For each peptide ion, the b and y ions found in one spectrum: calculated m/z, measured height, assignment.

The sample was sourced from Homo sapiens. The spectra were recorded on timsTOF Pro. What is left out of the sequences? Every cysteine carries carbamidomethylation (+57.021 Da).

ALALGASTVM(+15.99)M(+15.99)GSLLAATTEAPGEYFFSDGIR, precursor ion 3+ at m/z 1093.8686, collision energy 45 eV
[256.166, 62] "b(3)"
[345.224, 46] "y(3)"
[369.250, 52] "b(4)"
[426.271, 57] "b(5)"
[460.251, 48] "y(4)"
[497.308, 70] "b(6)"
[547.283, 35] "y(5)"
[584.340, 51] "b(7)"
[644.304, 100] "y(11)²⁺"
[679.822, 53] "y(12)²⁺"
[685.388, 39] "b(8)"
[694.352, 13] "y(6)"
[744.344, 29] "y(13)²⁺"
[784.456, 7] "b(9)"
[794.868, 48] "y(14)²⁺"
[841.420, 29] "y(7)"
[845.391, 45] "y(15)²⁺"
[931.492, 15] "b(10)"
[1004.484, 22] "y(8)"
[1133.526, 30] "y(9)"
[1135.549, 24] "b(12)"
[1190.548, 15] "y(10)"
[1222.581, 14] "b(13)"
[1248.575, 33] "y(23)²⁺"
[1287.600, 48] "y(11)"
[1358.638, 28] "y(12)"
[1519.786, 14] "b(16)"
[1590.823, 14] "b(17)"

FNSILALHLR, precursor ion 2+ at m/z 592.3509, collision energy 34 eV
[262.119, 22] "b(2)"
[288.203, 17] "y(2)"
[349.151, 24] "b(3)"
[425.262, 20] "y(3)"
[462.235, 8] "b(4)"
[538.346, 25] "y(4)"
[575.319, 7] "b(5)"
[609.383, 100] "y(5)"
[722.467, 63] "y(6)"
[835.551, 19] "y(7)"
[922.583, 30] "y(8)"
[1036.626, 3] "y(9)"

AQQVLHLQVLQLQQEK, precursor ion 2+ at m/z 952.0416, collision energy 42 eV
[276.155, 34] "y(2)"
[328.162, 100] "b(3)"
[404.214, 28] "y(3)"
[427.230, 60] "b(4)"
[532.273, 34] "y(4)"
[540.314, 33] "b(5)"
[645.357, 37] "y(5)"
[677.373, 52] "b(6)"
[773.415, 8] "y(6)"
[790.457, 41] "b(7)"
[886.499, 16] "y(7)"
[918.516, 8] "b(8)"
[1017.584, 25] "b(9)"
[1130.668, 20] "b(10)"
[1258.727, 41] "b(11)"
[1363.769, 35] "y(11)"
[1627.928, 18] "b(14)"

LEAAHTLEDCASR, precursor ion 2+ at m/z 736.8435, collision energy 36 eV
[314.171, 20] "b(3)"
[385.208, 57] "b(4)"
[493.219, 49] "y(4)"
[522.267, 100] "b(5)"
[608.246, 50] "y(5)"
[623.315, 52] "b(6)"
[736.399, 49] "b(7)"
[737.288, 38] "y(6)"
[850.372, 47] "y(7)"
[865.441, 18] "b(8)"
[951.420, 52] "y(8)"
[980.468, 54] "b(9)"
[1088.479, 60] "y(9)"
[1159.516, 16] "y(10)"
[1211.536, 25] "b(11)"
[1230.553, 56] "y(11)"

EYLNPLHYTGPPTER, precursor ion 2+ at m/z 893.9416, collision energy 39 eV
[293.113, 26] "b(2)"
[520.240, 65] "b(4)"
[599.315, 29] "y(5)"
[617.293, 100] "b(5)"
[656.336, 24] "y(6)"
[757.384, 63] "y(7)"
[867.436, 66] "b(7)"
[1030.499, 37] "b(8)"
[1057.506, 37] "y(9)"
[1170.590, 15] "y(10)"
[1267.643, 12] "y(11)"
[1382.674, 82] "b(12)"

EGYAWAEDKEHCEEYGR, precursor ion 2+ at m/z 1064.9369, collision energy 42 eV
[350.135, 100] "b(3)"
[524.246, 71] "y(4)"
[607.251, 61] "b(5)"
[653.289, 66] "y(5)"
[678.288, 16] "b(6)"
[807.331, 14] "b(7)"
[813.320, 63] "y(6)"
[922.358, 68] "b(8)"
[950.378, 16] "y(7)"
[1050.453, 34] "b(9)"
[1079.421, 30] "y(8)"
[1179.495, 55] "b(10)"

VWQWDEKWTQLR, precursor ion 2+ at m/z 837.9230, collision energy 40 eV
[286.155, 54] "b(2)"
[414.214, 46] "b(3)"
[416.262, 26] "y(3)"
[517.309, 68] "y(4)"
[600.293, 48] "b(4)"
[703.389, 100] "y(5)"
[715.320, 71] "b(5)"
[831.484, 66] "y(6)"
[844.362, 36] "b(6)"
[960.526, 25] "y(7)"
[1075.553, 34] "y(8)"
[1259.584, 51] "b(9)"
[1261.632, 22] "y(9)"
[1389.691, 26] "y(10)"
[1575.770, 11] "y(11)"

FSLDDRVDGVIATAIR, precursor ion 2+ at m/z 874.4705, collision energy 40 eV
[235.108, 44] "b(2)"
[359.240, 36] "y(3)"
[460.288, 66] "y(4)"
[531.325, 24] "y(5)"
[644.409, 29] "y(6)"
[734.347, 55] "b(6)"
[743.477, 57] "y(7)"
[800.499, 100] "y(8)"
[915.526, 34] "y(9)"
[948.442, 72] "b(8)"
[1005.464, 28] "b(9)"
[1170.695, 73] "y(11)"

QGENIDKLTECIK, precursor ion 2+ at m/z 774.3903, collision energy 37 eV
[315.130, 13] "b(3)"
[420.228, 28] "y(3)"
[429.173, 62] "b(4)"
[542.257, 84] "b(5)"
[549.270, 62] "y(4)"
[650.318, 43] "y(5)"
[657.284, 95] "b(6)"
[763.402, 100] "y(6)"
[891.497, 59] "y(7)"
[999.511, 28] "b(9)"
[1006.524, 33] "y(8)"
[1119.608, 46] "y(9)"
[1233.651, 75] "y(10)"

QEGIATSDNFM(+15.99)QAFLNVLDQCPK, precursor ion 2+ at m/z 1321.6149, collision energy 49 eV
[499.251, 88] "b(5)"
[532.255, 88] "y(4)"
[647.282, 100] "y(5)"
[760.366, 15] "y(6)"
[859.434, 59] "y(7)"
[916.401, 65] "b(9)"
[1086.561, 36] "y(9)"
[1233.630, 39] "y(10)"
[1304.667, 63] "y(11)"
[1556.669, 43] "b(14)"

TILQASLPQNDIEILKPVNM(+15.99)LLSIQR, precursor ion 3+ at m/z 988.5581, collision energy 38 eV
[215.139, 34] "b(2)"
[328.223, 46] "b(3)"
[456.282, 55] "b(4)"
[503.294, 40] "y(4)"
[527.319, 98] "b(5)"
[614.351, 75] "b(6)"
[616.378, 20] "y(5)"
[657.882, 64] "y(11)²⁺"
[727.435, 72] "b(7)"
[729.462, 20] "y(6)"
[824.488, 29] "b(8)"
[835.487, 9] "y(14)²⁺"
[949.543, 8] "y(16)²⁺"
[990.540, 9] "y(8)"
[1006.564, 44] "y(17)²⁺"
[1070.593, 47] "y(18)²⁺"
[1119.120, 74] "y(19)²⁺"
[1175.662, 36] "y(20)²⁺"
[1181.616, 31] "b(11)"
[1186.661, 63] "y(10)"
[1219.178, 50] "y(21)²⁺"
[1254.696, 100] "y(22)²⁺"
[1318.726, 43] "y(23)²⁺"
[1331.248, 40] "b(24)²⁺"
[1375.268, 47] "y(24)²⁺"

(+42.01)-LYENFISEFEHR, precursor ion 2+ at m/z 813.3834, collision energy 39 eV
[312.178, 41] "y(2)"
[319.165, 47] "b(2)"
[441.220, 33] "y(3)"
[448.208, 57] "b(3)"
[562.251, 45] "b(4)"
[588.289, 56] "y(4)"
[709.319, 35] "b(5)"
[717.331, 29] "y(5)"
[804.363, 100] "y(6)"
[822.403, 16] "b(6)"
[917.448, 59] "y(7)"
[1064.516, 26] "y(8)"
[1178.559, 19] "y(9)"
[1307.601, 5] "y(10)"
[1314.589, 20] "b(10)"
[1470.665, 11] "y(11)"